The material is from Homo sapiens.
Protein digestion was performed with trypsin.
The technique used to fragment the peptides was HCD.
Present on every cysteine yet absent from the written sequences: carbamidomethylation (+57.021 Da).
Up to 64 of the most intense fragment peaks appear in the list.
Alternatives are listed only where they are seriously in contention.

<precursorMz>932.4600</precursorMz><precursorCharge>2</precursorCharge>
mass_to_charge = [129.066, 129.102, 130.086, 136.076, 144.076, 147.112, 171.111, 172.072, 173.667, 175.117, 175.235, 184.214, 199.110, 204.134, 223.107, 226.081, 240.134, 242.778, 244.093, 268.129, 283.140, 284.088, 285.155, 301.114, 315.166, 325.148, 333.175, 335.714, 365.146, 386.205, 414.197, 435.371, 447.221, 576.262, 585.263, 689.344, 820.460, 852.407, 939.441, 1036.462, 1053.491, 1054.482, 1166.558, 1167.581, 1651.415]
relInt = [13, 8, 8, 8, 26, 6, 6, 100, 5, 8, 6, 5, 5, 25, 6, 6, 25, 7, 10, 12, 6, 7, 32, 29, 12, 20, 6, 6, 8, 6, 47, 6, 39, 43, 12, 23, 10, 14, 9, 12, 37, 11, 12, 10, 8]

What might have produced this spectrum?
(carb)-QLGQDLLNSYIENEGK (near certain)

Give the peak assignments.
ion	m/z
y(1)	147.112
y(2)	204.134
y(3)	333.175
y(4)	447.221
y(5)	576.262
y(6)	689.344
y(7)	852.407
y(8)	939.441
y(9)	1053.491
y(10)	1166.558
b(1)	172.072
b(2)	285.155
b(5)	585.263
y(1)-H2O	129.102
y(1)-NH3	130.086
y(3)-H2O	315.166
y(9)-NH3	1036.462
b(2)-NH3	268.129
b(3)-NH3	325.148
a(1)	144.076
int(LG)	171.111
int(QD)	244.093
int(GQD)	301.114
int(NSY)	365.146
int(LGQD)	414.197
Y immonium	136.076

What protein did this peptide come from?
Heat shock 70 kDa protein 4L (HSPA4L, O95757), residues 591 to 606.

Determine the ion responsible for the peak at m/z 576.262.
The peak at m/z 576.262 comes from y(5), that is, the last 5 residues (ENEGK), charge 1+.

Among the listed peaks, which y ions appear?
y1, y2, y3, y4, y5, y6, y7, y8, y9 and y10.